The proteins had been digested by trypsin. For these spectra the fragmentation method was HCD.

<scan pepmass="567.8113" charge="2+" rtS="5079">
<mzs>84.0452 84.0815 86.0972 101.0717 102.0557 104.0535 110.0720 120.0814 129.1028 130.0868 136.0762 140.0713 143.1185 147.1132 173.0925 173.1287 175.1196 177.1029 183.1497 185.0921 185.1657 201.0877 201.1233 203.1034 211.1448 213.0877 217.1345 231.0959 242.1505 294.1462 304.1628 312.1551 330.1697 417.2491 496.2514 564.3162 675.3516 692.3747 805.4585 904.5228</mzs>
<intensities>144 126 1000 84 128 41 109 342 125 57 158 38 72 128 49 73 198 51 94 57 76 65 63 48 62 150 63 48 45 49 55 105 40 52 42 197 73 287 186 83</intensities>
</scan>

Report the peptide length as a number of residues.
9 amino acid residues.

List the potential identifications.
- ETVIQFLER: very high

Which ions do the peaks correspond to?
y1 175.1196 | y2 304.1628 | y3 417.2491 | y4 564.3162 | y5 692.3747 | y6 805.4585 | y7 904.5228 | b2 231.0959 | b3 330.1697 | y5-NH3 675.3516 | b2-H2O 213.0877 | b3-H2O 312.1551 | a1 102.0557 | a2 203.1034 | TV-CO internal 173.1287 | TV internal 201.1233 | IQ internal 242.1505 | E-H2O immonium 84.0452 | L/I immonium 86.0972 | Q immonium 101.0717 | F immonium 120.0814